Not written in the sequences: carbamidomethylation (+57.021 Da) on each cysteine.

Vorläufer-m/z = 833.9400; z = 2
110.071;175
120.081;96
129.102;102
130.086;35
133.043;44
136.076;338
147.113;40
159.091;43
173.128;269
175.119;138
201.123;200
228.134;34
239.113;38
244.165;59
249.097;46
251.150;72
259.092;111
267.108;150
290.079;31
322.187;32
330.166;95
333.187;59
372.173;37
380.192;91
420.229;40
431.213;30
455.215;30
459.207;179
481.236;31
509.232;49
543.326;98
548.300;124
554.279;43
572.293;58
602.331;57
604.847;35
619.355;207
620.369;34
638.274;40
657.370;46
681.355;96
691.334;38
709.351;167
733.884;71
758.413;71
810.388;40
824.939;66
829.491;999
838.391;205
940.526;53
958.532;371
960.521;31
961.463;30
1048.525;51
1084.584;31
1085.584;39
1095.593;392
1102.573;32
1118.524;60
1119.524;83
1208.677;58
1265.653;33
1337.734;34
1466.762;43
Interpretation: TVEELHEPIPSLFR
Estimated confidence: almost certain
Elemental formula: C76H119N19O23 | From protein: Twisted gastrulation protein homolog 1 (TWSG1, Q9GZX9) | Order not fixed by the main ion series: T1-V2, P8-I9, P10-L12
Peak identities: 829.491 = y(7) | 1095.593 = y(9) | 958.532 = y(8) | 173.128 = a(2) | 619.355 = y(5) | 838.391 = b(7) | 201.123 = b(2) | 459.207 = b(4) | 110.071 = Imm-H | 709.351 = b(6) | 267.108 = int. HE | 175.119 = y(1) | 548.300 = y(9)++ | 259.092 = int. EE | 681.355 = a(6) | 120.081 = Imm-F | 330.166 = b(3) | 380.192 = int. ELH | 251.150 = int. LH | 733.884 = y(12)++ | 824.939 = precursor-H2O++ | 1208.677 = y(10) | 572.293 = b(5) | 602.331 = y(5)-NH3 | 940.526 = y(8)-H2O | 1048.525 = b(9) | 509.232 = int. EELH | 249.097 = int. HE-H2O | 1466.762 = y(12) | 554.279 = b(5)-H2O | 691.334 = b(6)-H2O | 239.113 = int. HE-CO | 372.173 = int. EEL | 604.847 = y(10)++ | 322.187 = y(2) | 431.213 = a(4)
Probable second peptide in the scan: KGPINYSLAGTYICEATNPIGTR (3+), giving 333.187 = y(3) | 543.326 = y(5) | 657.370 = y(6) | 758.413 = y(7) | 1118.524 = y(10) | 1265.653 = b(12)

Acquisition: Derived from Homo sapiens. Recorded for this sample: material: urine; clinical group: healthy; extract: protein fraction (ultrafiltration retentate, digested); fraction: fraction 6; method: LC-MS/MS, Q Exactive. For these spectra the fragmentation method was HCD.